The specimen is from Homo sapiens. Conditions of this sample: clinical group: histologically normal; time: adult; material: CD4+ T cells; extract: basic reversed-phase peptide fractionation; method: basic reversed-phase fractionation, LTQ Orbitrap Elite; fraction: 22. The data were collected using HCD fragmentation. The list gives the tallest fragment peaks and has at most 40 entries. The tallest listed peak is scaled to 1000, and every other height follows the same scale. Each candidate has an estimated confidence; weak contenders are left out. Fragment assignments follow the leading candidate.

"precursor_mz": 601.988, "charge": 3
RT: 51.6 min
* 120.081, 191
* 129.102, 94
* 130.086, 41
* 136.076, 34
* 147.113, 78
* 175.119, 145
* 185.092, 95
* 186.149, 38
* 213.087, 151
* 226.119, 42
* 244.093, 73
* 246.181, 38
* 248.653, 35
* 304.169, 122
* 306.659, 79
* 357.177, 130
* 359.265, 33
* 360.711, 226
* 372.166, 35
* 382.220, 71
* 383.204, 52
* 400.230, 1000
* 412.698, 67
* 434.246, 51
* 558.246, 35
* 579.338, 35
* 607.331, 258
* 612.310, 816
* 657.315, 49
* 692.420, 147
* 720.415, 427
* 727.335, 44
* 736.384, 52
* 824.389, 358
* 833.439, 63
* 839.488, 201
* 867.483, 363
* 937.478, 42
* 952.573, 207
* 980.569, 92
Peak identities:
m/z 175.12: y(1)
m/z 400.23: y(3)
m/z 612.31: y(5)
m/z 306.66: y(5)^2
m/z 727.34: y(6)
m/z 824.39: y(7)
m/z 412.70: y(7)^2
m/z 937.48: y(8)
m/z 382.22: b(4)
m/z 607.33: b(6)
m/z 304.17: b(6)^2
m/z 720.42: b(7)
m/z 360.71: b(7)^2
m/z 867.48: b(8)
m/z 434.25: b(8)^2
m/z 980.57: b(9)
m/z 383.20: y(3)-NH3
m/z 579.34: a(6)
m/z 692.42: a(7)
m/z 839.49: a(8)
m/z 952.57: a(9)
m/z 185.09: int PD-CO
m/z 213.09: int PD
m/z 226.12: int PQ
m/z 120.08: imm F
Possible peptides: {"RPAGPQLFLPDPDPQR": "99%"}
PTMs: none
Theoretical neutral mass: 1802.9428 Da
Intensity explained: 86%
From protein: Protein PAXX (PAXX, Q9BUH6)
Position in protein: 154-169
Observed mass: 1802.942 Da